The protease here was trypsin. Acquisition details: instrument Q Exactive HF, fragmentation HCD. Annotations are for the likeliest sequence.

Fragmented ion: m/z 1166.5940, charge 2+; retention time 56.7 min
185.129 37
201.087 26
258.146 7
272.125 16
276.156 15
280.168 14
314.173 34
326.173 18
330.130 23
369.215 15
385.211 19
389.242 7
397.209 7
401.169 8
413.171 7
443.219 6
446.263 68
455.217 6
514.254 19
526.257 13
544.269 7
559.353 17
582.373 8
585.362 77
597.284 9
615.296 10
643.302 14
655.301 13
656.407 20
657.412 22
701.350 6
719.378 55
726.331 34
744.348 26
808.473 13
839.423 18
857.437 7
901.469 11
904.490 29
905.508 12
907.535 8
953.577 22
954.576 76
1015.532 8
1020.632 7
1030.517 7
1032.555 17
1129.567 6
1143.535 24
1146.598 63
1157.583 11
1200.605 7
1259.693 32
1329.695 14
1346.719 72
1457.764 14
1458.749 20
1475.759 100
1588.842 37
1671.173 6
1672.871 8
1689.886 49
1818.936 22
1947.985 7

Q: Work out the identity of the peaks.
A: 276.156 y(2), 389.242 y(3), 446.263 y(4), 559.353 y(5), 719.378 y(6), 904.490 y(7), 1032.555 y(8), 1146.598 y(9), 1259.693 y(10), 1346.719 y(11), 1475.759 y(12), 1588.842 y(13), 1689.886 y(14), 1818.936 y(15), 1947.985 y(16), 185.129 b(2), 314.173 b(3), 385.211 b(4), 514.254 b(5), 643.302 b(6), 744.348 b(7), 857.437 b(8), 258.146 y(2)-H2O, 1015.532 y(8)-NH3, 1129.567 y(9)-NH3, 1329.695 y(11)-NH3, 1457.764 y(12)-H2O, 1458.749 y(12)-NH3, 1672.871 y(14)-NH3, 901.469 y(15)-NH3²⁺, 726.331 b(7)-H2O, 839.423 b(8)-H2O, 1157.583 prec-H2O²⁺, 201.087 int(AE), 272.125 int(AEA), 330.130 int(EAE), 401.169 int(AEAE)

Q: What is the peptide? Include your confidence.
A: LAEAEETIESLNQK(cam)C(cam)IGLEK
Probability correct: 90%

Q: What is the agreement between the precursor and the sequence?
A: The error is +4.6 ppm, given a calculated m/z of 1166.5887.